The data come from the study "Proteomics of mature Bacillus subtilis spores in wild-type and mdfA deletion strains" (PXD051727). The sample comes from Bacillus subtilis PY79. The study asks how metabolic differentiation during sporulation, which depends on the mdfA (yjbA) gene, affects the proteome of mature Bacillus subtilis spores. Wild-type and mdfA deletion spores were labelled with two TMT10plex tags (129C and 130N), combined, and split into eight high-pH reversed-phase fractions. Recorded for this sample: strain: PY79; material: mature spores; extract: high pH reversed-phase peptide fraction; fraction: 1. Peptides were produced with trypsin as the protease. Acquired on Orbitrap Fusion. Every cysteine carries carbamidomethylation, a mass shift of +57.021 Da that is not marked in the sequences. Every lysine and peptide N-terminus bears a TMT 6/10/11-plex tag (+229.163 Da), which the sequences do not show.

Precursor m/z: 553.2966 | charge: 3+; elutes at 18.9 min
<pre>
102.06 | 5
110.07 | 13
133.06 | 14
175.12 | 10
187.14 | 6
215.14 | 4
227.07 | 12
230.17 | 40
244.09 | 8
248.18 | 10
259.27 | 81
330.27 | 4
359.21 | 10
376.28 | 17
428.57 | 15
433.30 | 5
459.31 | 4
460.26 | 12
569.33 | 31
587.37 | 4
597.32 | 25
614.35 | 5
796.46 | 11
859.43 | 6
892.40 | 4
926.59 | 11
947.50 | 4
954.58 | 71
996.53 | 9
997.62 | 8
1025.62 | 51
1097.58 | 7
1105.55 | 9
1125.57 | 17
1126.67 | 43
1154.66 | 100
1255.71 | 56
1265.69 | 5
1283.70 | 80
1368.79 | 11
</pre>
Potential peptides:
1. ETHKAEEIEN 99%
Chemical formula: C65[13C]8H118N16[15N]2O25; Theoretical neutral mass: 1656.8725 Da; Mass error: -2.7 ppm; Matched intensity: 69%; Source protein: General stress protein 26 (ydaG, P80238); Protein's organism: Bacillus subtilis; Cleavage: one end was not made by the enzyme
Ions assigned:
  1154.66 b6
  1283.70 b7
  954.58 b4
  1255.71 a7
  1025.62 b5
  1126.67 a6
  230.17 cleaved tag
  569.33 a3
  597.32 b3
  133.06 y1
  110.07 immonium H
  460.26 b2
  926.59 a4
  359.21 b1
  997.62 a5
  244.09 y2-H2O
  102.06 immonium E
  1265.69 b7-H2O